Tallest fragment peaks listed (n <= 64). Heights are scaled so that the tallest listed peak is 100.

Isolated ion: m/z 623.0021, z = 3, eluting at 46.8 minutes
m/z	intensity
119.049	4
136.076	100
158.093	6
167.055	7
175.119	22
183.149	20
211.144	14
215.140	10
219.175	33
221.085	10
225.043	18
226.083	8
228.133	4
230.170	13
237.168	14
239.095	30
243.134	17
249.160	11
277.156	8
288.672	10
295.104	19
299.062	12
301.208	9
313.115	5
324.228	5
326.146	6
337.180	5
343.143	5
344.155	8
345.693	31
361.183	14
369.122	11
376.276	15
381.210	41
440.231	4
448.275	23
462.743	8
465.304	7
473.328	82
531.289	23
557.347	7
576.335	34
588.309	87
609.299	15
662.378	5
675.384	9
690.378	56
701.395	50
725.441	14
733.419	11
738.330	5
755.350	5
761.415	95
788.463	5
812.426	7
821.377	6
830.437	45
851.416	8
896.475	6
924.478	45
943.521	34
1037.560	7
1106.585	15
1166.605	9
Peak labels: {"175.119": "y1", "361.183": "y3", "531.289": "y5", "588.309": "y6", "701.395": "y7", "830.437": "y8", "943.521": "y9", "1106.585": "y10", "301.208": "b1", "448.275": "b2", "576.335": "b3", "690.378": "b4", "761.415": "b5", "924.478": "b6", "1037.560": "b7", "1166.605": "b8", "158.093": "y1-NH3", "344.155": "y3-NH3", "812.426": "y8-H2O", "733.419": "a5", "215.140": "int. LE-CO", "228.133": "int. LGG", "243.134": "int. LE", "249.160": "int. YL-CO", "277.156": "int. YL", "136.076": "immonium Y", "230.170": "tag ion"}
Proposed peptide: [+229.1629]-AFQNAYLELGGLGER
Estimated confidence: almost certain, 99%
Theoretical neutral mass: 1865.9839 Da
Backbone bonds with an ion: 12 of 14
Precursor neutral mass: 1865.984 Da
Termini: one end was not made by the enzyme
Order not shown by the fragments: G11-L12, G13-E14

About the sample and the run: The sample was sourced from Mus musculus. Brain proteins digested, TMT-labelled, pooled, high-pH reversed-phase fractionated; LC-MS/MS on Q Exactive. The sample: material: brain; tmt mix: wobbler and wild type; fraction: 12. The peptides come from proteins digested with trypsin. Spectrometer: Q Exactive.